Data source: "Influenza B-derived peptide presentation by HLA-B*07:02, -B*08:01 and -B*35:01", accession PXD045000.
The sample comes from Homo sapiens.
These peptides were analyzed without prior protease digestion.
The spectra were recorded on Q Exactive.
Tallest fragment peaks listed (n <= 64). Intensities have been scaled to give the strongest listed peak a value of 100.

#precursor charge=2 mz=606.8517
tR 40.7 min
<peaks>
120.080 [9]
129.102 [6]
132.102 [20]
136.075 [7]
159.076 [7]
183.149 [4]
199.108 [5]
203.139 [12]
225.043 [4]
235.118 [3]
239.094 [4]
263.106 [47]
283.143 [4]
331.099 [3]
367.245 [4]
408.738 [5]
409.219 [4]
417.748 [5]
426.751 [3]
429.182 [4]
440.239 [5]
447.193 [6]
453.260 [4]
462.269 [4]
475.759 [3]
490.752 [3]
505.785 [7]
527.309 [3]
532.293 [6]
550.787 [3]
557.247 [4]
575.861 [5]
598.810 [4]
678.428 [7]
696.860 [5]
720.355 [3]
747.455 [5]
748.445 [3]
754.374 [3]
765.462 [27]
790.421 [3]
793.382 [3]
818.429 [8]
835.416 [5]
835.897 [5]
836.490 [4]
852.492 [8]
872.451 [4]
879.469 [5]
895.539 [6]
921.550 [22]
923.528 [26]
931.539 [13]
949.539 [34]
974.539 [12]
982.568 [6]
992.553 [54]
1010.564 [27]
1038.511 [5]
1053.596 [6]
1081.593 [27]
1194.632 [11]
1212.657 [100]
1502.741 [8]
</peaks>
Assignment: LPRPLTSSASAI (confidence 0.99)
Modifications: none
Monoisotopic mass: 1211.6874 Da
Mass error: +1.2 ppm
Bond coverage: 7 of 11
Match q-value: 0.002
Source protein: PHD finger protein 14 (PHF14, O94880)
Position in protein: 565-576
Neutral mass: 1211.689 Da
Stretches of unproven order: L1-R3, P4-T6
Interpreted peaks: y1 132.102 | a2 183.149 | y2 203.139 | b3 367.245 | b8-H2O^2 417.748 | b8^2 426.751 | b9-H2O^2 453.260 | b9^2 462.269 | b10^2 505.785 | b11-H2O^2 532.293 | b6 678.428 | b7-H2O 747.455 | b7 765.462 | b8 852.492 | a9 895.539 | b9 923.528 | a10 982.568 | b10-H2O 992.553 | b10 1010.564 | b11 1081.593